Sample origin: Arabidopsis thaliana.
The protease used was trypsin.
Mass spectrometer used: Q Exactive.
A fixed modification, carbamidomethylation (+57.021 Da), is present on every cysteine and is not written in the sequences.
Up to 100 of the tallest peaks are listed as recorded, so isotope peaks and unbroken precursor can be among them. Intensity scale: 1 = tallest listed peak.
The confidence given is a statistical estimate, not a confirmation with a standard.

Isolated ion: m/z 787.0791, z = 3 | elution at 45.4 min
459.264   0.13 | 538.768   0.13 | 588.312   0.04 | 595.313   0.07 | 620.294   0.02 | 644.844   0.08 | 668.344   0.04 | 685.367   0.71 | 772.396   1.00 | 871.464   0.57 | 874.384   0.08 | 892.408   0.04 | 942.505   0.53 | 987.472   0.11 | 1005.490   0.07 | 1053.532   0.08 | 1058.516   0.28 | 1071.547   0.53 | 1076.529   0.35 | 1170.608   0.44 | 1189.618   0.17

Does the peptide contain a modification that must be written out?
The answer is no.

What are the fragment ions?
y4+: 459.264
y5+: 588.312
y6+: 685.367
y7+: 772.396
y8+: 871.464
y9+: 942.505
y10+: 1071.547
y11+: 1170.608
b5+: 620.294
b8+: 892.408
b9+: 1005.490
b10+: 1076.529
b11+: 1189.618
y6-NH3+: 668.344
y10-H2O+: 1053.532
b9-H2O+: 987.472
b10-H2O+: 1058.516

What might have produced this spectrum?
VDLYENGTIAIVEAVSPELGNR
Match confidence: 0.99